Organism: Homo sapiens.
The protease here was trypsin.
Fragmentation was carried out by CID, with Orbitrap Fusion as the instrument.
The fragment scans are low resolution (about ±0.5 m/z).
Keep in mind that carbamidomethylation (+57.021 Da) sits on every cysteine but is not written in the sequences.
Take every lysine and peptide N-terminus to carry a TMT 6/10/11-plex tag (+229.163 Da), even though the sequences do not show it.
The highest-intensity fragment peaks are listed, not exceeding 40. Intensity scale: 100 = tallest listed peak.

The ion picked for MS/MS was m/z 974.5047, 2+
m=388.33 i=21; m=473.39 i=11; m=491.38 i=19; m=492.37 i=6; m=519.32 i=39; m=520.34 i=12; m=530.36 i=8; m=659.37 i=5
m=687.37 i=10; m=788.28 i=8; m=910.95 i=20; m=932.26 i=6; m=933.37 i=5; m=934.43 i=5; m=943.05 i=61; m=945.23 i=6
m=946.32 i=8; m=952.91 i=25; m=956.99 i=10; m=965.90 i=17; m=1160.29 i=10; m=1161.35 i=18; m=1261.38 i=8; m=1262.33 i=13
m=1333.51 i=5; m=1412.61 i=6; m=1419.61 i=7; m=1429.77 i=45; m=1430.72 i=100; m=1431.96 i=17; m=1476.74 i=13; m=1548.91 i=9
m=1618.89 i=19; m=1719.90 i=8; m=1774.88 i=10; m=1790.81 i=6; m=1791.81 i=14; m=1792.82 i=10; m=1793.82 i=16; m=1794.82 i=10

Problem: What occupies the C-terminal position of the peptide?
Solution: Arginine, i.e. R.

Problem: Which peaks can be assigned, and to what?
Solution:
y4	530.36
y8²⁺	473.39
y14	1429.77
b2	388.33
b3	519.32
b5	687.37
b6	788.28
y14-NH3	1412.61
a3	491.38
b3+i	520.34

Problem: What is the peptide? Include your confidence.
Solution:
- TGMPATGSAGTQEELLR (prob. 0.99)

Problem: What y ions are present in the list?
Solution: y4, y8 and y14.